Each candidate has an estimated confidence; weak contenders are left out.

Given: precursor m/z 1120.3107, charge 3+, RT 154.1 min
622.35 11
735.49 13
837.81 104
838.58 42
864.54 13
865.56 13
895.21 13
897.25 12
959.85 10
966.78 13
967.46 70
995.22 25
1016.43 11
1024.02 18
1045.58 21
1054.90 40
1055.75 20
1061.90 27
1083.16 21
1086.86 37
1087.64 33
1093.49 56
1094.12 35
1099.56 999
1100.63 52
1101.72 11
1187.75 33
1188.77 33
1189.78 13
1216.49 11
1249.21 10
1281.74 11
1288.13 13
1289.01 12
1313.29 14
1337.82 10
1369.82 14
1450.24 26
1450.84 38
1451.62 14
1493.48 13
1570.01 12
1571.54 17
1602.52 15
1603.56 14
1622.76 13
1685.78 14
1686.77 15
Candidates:
- [Acetyl]-ALSM[Oxidation]PLNGLK[TMT6plex]EEDK[TMT6plex]EPLIELFVK[TMT6plex] 0.90
Modifications: acetylation on the N-terminus, oxidation on M4, a TMT 6/10/11-plex tag on K10, a TMT 6/10/11-plex tag on K14 and a TMT 6/10/11-plex tag on K23
Formula: C145[13C]12H259N30[15N]3O44S
Mass error: +0.7 ppm
Bond coverage: 3 of 22
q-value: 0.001
Taxon: Homo sapiens
Peak labels: 837.81 [y10++] | 1086.86 [b15++] | 1187.75 [y8+] | 1450.24 [y19++]

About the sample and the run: Species of origin: Homo sapiens. The peptides result from digestion with trypsin. Acquisition details: instrument Orbitrap Fusion Lumos, fragmentation CID. The fragment scans are low resolution (about ±0.5 m/z).